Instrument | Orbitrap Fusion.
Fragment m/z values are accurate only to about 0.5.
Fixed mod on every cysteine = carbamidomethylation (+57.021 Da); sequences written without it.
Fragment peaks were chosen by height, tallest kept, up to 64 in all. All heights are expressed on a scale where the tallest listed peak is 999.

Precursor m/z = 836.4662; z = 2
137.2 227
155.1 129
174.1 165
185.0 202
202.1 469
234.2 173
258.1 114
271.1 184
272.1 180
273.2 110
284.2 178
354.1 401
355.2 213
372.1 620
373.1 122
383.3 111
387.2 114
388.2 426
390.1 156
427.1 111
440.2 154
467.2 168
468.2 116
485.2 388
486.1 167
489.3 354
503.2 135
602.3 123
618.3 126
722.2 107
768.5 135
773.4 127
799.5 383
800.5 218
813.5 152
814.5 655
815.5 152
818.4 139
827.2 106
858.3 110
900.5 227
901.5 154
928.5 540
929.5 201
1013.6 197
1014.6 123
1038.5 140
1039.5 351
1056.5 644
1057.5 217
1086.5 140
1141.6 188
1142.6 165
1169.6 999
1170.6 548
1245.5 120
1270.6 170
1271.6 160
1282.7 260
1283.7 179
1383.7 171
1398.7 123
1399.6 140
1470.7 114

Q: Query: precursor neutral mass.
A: Take the m/z, subtract 1.00728, multiply what remains by 2, and you get 1670.918 Da.

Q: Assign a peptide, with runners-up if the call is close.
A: {"NSSTIIQNPVETPK[+8.0142]K[+8.0142]": "near certain, 99%"}

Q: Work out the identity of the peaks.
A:
* 155.1 = y1
* 174.1 = a2
* 185.0 = b2-NH3
* 202.1 = b2
* 271.1 = b3-H2O
* 372.1 = b4-H2O
* 388.2 = y3
* 390.1 = b4
* 485.2 = b5-H2O
* 489.3 = y4
* 503.2 = b5
* 618.3 = y5
* 814.5 = y7
* 815.5 = y7 M+1
* 858.3 = b8
* 928.5 = y8
* 929.5 = y8 M+1
* 1038.5 = y9-H2O
* 1039.5 = y9-NH3
* 1056.5 = y9
* 1057.5 = y9 M+1
* 1169.6 = y10
* 1170.6 = y10 M+1
* 1282.7 = y11
* 1283.7 = y11 M+1
* 1383.7 = y12
* 1470.7 = y13